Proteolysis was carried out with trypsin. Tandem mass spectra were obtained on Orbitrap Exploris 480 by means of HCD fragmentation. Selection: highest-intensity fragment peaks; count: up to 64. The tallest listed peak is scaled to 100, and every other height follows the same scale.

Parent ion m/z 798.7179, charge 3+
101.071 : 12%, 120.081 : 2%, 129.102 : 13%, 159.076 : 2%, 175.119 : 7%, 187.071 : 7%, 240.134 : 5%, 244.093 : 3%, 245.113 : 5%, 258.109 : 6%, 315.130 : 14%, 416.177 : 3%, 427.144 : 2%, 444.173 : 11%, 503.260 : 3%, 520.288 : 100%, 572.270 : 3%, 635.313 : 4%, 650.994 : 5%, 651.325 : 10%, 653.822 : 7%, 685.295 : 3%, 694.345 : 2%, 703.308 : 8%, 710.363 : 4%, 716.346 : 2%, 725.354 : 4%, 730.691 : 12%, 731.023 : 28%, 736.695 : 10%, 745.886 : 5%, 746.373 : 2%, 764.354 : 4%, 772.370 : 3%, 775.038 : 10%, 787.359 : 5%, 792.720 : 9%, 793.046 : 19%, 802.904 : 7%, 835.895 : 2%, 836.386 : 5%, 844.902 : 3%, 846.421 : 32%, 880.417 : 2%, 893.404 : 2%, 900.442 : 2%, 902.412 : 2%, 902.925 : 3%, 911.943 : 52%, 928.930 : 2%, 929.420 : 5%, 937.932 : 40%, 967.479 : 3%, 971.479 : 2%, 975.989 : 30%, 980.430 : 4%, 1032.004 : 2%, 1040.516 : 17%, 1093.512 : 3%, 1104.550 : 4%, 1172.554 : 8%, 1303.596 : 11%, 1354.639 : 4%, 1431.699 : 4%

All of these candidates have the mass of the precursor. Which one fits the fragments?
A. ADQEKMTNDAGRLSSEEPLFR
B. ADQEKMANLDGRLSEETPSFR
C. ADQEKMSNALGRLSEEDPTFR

The answer is ADQEKMSNALGRLSEEDPTFR, option C.

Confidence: 99%
Peaks accounted for:
  101.071 Imm-Q
  120.081 Imm-F
  159.076 a_2
  175.119 y_1
  187.071 b_2
  244.093 internal-DQ
  258.109 internal-QE
  315.130 b_3
  416.177 a_4
  427.144 b_4-NH3
  444.173 b_4
  503.260 y_4-NH3
  520.288 y_4
  572.270 b_5
  635.313 y_5
  651.325 b_12++
  653.822 y_11++
  685.295 b_6-H2O
  703.308 b_6
  710.363 y_12++
  736.695 y_19+++
  745.886 y_13++
  764.354 y_6
  775.038 y_20+++
  792.720 parent-H2O+++
  793.046 parent-NH3+++
  802.904 y_14++
  846.421 y_15++
  880.417 b_16++
  893.404 y_7
  902.925 y_16-H2O++
  911.943 y_16++
  928.930 b_17-H2O++
  929.420 b_17-NH3++
  937.932 b_17++
  967.479 y_17-NH3++
  975.989 y_17++
  980.430 y_8
  1032.004 y_18-NH3++
  1040.516 y_18++
  1093.512 y_9
  1104.550 y_19++